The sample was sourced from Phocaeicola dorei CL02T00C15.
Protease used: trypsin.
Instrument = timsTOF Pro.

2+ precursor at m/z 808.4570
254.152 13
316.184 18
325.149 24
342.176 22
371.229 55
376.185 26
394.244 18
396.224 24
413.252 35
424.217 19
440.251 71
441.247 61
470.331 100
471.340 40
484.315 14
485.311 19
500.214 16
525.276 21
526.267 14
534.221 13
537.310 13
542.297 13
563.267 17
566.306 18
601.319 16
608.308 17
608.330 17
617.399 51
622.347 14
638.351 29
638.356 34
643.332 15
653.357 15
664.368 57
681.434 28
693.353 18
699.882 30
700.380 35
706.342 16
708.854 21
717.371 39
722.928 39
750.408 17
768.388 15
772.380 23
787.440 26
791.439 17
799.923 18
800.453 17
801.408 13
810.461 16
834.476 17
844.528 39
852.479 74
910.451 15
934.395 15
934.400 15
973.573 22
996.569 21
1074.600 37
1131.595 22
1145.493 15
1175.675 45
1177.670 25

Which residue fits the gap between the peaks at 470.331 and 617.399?
Gap: 147.068 | Match: phenylalanine (F) | Residue mass: 147.068

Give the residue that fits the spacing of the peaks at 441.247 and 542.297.
The gap amounts to 101.050; the matching residue is threonine (T) at residue mass 101.048.

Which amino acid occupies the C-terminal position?
Lysine, symbol K.

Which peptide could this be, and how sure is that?
GNIGVTTENIFPIIK
Estimated confidence: 99%
Runners-up: -

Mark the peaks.
325.15 is b4-NH3; 342.18 is b4; 371.23 is int. IGVT; 413.25 is a5; 424.22 is b5-NH3; 441.25 is b5; 470.33 is y4; 525.28 is b6-NH3; 542.30 is b6; 617.40 is y5; 643.33 is b7; 722.93 is y13^2; 772.38 is b8; 844.53 is y7; 973.57 is y8; 1074.60 is y9; 1175.68 is y10